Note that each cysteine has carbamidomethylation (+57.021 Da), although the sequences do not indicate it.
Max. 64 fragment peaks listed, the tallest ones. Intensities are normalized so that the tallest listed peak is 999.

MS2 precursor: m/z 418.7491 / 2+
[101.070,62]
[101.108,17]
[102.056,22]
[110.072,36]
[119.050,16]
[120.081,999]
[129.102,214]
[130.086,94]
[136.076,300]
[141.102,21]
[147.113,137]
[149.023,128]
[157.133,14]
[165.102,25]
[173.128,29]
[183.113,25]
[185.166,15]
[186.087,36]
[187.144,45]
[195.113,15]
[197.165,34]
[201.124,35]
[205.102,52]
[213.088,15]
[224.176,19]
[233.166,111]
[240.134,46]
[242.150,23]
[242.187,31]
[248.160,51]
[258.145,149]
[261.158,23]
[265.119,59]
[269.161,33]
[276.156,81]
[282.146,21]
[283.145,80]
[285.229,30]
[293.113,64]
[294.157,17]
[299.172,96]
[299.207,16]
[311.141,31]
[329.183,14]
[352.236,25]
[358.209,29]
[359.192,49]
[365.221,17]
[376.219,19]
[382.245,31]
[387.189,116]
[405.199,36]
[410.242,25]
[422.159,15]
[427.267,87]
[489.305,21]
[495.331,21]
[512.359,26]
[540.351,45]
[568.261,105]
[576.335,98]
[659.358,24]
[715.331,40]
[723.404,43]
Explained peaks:
* 147.11 = y1 +K
* 248.16 = y2 +T
* 376.22 = y3 +Q
* 489.31 = y4 +L
* 576.34 = y5 +S
* 723.40 = y6 +F
* 261.16 = b2 +LF
* 129.10 = y1-H2O
* 130.09 = y1-NH3
* 358.21 = y3-H2O
* 359.19 = y3-NH3
* 233.17 = a2
* 329.18 = internal-SLQ
* 101.07 = immonium Q
* 101.11 = immonium K
* 120.08 = immonium F
Candidate peptides:
  LFSLQTK [99%]
Formula: C39H65N9O11
Precursor error: +3.9 ppm
Cleavages seen: 6 of 6
From protein: Apolipoprotein N-acyltransferase (lnt, A0A0B7GZB8)
Residues: 381-387
Observed mass: 835.484 Da
Stretches of unproven order: none
Probable co-eluting peptide: KLQGLFYEEK, charge 3, m/z 418.90; its peaks: b2 242.19, y2 276.16, y3 405.20, b4 427.27, b5 540.35, y4 568.26, y5 715.33

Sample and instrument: Sample details: material: cell pellet. Peptides were generated by digestion with trypsin. The instrument was Q Exactive.